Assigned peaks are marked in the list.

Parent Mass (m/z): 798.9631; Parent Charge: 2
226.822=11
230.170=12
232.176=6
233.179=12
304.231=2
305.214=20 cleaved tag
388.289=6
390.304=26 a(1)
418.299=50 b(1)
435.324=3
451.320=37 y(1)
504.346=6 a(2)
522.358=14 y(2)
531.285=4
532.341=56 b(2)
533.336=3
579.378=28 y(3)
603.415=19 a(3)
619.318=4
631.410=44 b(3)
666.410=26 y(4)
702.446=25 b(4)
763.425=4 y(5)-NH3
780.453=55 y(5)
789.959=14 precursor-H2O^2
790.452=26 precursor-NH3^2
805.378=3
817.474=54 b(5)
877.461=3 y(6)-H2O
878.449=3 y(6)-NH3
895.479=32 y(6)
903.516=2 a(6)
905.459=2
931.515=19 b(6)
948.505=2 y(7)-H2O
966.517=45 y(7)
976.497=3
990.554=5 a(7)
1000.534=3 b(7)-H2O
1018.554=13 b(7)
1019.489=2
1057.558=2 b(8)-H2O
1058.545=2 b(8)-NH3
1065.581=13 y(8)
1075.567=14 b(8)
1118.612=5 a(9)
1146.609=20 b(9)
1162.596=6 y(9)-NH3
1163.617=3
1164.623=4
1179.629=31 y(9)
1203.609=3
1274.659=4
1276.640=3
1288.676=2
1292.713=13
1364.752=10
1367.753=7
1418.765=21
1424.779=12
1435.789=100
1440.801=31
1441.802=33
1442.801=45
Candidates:
- [TMTpro]-LNVADNSGAK[TMTpro], probability 99%
PTMs: a TMTpro tag on the N-terminus and a TMTpro tag on K10
Chemical formula: C56[13C]14H119N15[15N]4O22
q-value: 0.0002
Protein match: Large ribosomal subunit protein uL14 (rplN, Q6MJ24)
Order not shown by the fragments: none

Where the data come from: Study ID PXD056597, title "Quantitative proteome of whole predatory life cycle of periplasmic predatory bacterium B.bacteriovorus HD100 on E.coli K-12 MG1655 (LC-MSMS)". Organism: Bdellovibrio bacteriovorus HD100. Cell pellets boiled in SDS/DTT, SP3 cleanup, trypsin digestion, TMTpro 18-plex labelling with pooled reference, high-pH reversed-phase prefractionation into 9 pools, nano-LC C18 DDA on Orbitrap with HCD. The sample: strain: HD100 and K-12 MG1655; material: cell pellet; genotype: wild type; medium: Ca/HEPES buffer. enzyme=trypsin. Note that the instrument was Orbitrap Fusion Lumos.